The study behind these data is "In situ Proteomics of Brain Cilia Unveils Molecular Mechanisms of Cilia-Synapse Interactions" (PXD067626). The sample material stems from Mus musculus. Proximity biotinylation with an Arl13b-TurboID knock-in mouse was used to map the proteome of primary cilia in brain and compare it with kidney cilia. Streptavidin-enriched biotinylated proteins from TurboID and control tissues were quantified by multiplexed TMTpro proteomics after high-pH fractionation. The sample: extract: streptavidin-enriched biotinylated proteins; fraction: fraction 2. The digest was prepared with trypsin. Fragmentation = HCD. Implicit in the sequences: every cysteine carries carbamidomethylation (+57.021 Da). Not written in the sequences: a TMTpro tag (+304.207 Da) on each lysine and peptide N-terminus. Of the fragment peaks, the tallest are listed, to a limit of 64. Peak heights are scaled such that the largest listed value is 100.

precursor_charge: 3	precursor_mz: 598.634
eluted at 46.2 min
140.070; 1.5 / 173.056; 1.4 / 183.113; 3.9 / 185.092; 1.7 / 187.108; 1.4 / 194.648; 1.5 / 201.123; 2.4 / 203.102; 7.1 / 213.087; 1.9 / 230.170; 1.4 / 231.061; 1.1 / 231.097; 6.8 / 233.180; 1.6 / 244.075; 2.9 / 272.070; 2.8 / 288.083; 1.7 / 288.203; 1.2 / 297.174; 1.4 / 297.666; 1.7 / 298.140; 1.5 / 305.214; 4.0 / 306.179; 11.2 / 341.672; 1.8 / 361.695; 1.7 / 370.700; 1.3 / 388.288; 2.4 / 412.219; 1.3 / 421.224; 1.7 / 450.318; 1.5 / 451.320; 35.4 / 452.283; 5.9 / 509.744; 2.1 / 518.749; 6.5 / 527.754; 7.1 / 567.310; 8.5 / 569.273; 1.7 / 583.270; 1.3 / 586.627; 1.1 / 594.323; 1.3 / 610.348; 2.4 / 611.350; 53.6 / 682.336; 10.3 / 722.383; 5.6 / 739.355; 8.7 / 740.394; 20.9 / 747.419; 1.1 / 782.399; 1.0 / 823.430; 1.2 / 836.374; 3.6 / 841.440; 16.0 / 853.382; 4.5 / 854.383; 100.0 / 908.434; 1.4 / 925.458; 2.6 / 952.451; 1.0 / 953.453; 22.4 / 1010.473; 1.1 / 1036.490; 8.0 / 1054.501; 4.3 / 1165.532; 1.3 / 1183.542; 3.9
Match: FDDGDVTECK 99%
Mods: only the fixed ones; Calculated mass: 1792.8799 Da; Bonds covered: 9 of 9; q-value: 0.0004; Observed mass: 1792.880 Da; Order not shown by the fragments: none
Ions assigned:
173.056: internal DG
183.113: internal VT-H2O
201.123: internal VT
203.102: internal TE-CO
213.087: internal TE-H2O
231.061: internal DD
231.097: internal TE
288.083: internal DDG
297.666: y2-NH3 2+
305.214: whole tag
306.179: y2 2+
361.695: y3-H2O 2+
370.700: y3 2+
412.219: y4-H2O 2+
421.224: y4 2+
451.320: y1
452.283: b1
567.310: b2
594.323: y2-NH3
611.350: y2
682.336: b3
722.383: y3-H2O
739.355: b4
740.394: y3
823.430: y4-H2O
836.374: b5-H2O
841.440: y4
854.383: b5
925.458: a6
953.453: b6
1036.490: b7-H2O
1054.501: b7
1165.532: b8-H2O
1183.542: b8